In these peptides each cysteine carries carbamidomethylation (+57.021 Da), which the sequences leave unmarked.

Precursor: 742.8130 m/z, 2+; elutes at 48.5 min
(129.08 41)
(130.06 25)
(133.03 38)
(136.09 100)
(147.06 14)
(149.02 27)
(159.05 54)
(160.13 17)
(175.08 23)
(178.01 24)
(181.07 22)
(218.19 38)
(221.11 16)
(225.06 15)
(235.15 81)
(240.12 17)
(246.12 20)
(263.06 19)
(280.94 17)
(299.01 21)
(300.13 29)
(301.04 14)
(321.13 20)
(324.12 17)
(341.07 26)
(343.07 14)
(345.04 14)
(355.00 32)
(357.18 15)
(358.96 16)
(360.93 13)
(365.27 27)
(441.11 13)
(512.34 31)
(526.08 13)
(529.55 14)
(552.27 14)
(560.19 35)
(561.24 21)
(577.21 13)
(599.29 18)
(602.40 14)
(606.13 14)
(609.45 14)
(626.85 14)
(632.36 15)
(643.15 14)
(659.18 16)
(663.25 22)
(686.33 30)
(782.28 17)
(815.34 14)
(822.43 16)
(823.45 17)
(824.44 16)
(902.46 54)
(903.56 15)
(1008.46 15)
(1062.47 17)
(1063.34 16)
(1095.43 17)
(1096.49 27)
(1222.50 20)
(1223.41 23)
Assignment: VYCCSESSFFAK
Match probability: 99%
Theoretical neutral mass: 1483.6112 Da
Error: +0.2 ppm
Share of listed intensity explained: 35%
Bonds covered: 10 of 11
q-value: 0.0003
Neutral mass: 1483.611 Da
Peak identities: 147.06 is y1 | 218.19 is y2 | 365.27 is y3 | 512.34 is y4 | 599.29 is y5 | 686.33 is y6 | 815.34 is y7 | 902.46 is y8 | 1062.47 is y9 | 1222.50 is y10 | 263.06 is b2 | 129.08 is y1-H2O | 235.15 is a2 | 136.09 is Y immonium | 903.56 is y8 iso1

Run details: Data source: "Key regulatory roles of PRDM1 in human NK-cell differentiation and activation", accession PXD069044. The sample was taken from Homo sapiens. The study examines how the transcription factor PRDM1 controls human NK-cell differentiation and stimulation. Proteins near PRDM1 were labelled by APEX2 proximity biotinylation in NK cells expressing APEX2-tagged PRDM1. The cells were cultured with feeder cells for 7 or 28 days before the labelled proteins were identified. The protease used was trypsin. Instrument: Orbitrap Fusion Lumos (fragmentation by HCD). Fragment masses are of low resolution, good to about 0.5 m/z.